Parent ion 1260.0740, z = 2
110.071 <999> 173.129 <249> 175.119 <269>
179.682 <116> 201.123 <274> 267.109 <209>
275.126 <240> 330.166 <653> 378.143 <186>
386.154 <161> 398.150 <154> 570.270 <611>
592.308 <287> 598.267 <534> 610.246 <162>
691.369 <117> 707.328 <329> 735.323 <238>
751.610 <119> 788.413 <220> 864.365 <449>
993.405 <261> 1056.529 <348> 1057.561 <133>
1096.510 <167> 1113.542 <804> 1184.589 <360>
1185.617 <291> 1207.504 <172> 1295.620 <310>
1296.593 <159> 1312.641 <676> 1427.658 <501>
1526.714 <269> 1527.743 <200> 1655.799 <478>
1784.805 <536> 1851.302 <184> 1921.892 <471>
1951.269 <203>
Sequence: TVEMHHEEVDQAGPGD(-18.01)NVGFNVR - leaning
Precursor neutral mass: 2518.133 Da
Interpreted peaks:
110.071 <999>(immonium H) 173.129 <249>(a2) 175.119 <269>(y1)
179.682 <116>(unassigned) 201.123 <274>(b2) 267.109 <209>(HE internal)
275.126 <240>(HH internal) 330.166 <653>(b3) 378.143 <186>(unassigned)
386.154 <161>(unassigned) 398.150 <154>(EMH internal) 570.270 <611>(a5)
592.308 <287>(unassigned) 598.267 <534>(b5) 610.246 <162>(unassigned)
691.369 <117>(unassigned) 707.328 <329>(a6) 735.323 <238>(b6)
751.610 <119>(unassigned) 788.413 <220>(y7-NH3) 864.365 <449>(b7)
993.405 <261>(b8) 1056.529 <348>(y10) 1057.561 <133>(unassigned)
1096.510 <167>(y11-NH3) 1113.542 <804>(y11) 1184.589 <360>(y12)
1185.617 <291>(unassigned) 1207.504 <172>(b10) 1295.620 <310>(y13-NH3)
1296.593 <159>(unassigned) 1312.641 <676>(y13) 1427.658 <501>(y14)
1526.714 <269>(y15) 1527.743 <200>(unassigned) 1655.799 <478>(y16)
1784.805 <536>(y17) 1851.302 <184>(unassigned) 1921.892 <471>(y18)
1951.269 <203>(unassigned)

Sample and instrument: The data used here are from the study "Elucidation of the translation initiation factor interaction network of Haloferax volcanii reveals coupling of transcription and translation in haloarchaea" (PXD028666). Sample origin: Haloferax volcanii. Peptides were produced with trypsin as the protease. MS2 spectra: HCD, acquired on LTQ Orbitrap Velos.